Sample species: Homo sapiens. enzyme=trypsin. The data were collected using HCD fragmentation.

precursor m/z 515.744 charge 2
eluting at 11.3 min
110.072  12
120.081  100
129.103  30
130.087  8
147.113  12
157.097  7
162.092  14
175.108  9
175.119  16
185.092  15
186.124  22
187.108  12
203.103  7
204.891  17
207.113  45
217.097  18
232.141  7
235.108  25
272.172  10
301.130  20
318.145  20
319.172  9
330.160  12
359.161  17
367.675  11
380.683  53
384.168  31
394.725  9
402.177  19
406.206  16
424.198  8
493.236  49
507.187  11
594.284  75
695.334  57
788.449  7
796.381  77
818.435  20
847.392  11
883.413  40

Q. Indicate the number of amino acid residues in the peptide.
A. Residue count: 10.

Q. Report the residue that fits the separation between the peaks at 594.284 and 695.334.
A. The gap is 101.050, which matches threonine (T), residue mass 101.048.

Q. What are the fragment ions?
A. y1+ 175.119; y2+ 232.141; y3+ 319.172; y4+ 406.206; y5+ 493.236; y6+ 594.284; y7+ 695.334; y8+ 796.381; y9+ 883.413; b2+ 235.108; b2-H2O+ 217.097; b3-H2O+ 318.145; a2+ 207.113; int TT-CO 175.108; int TT-H2O 185.092; int TT 203.103; Imm-F 120.081

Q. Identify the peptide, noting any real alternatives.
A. FSTTTSSSGR
Posterior probability: 0.99

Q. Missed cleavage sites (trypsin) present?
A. No site was missed.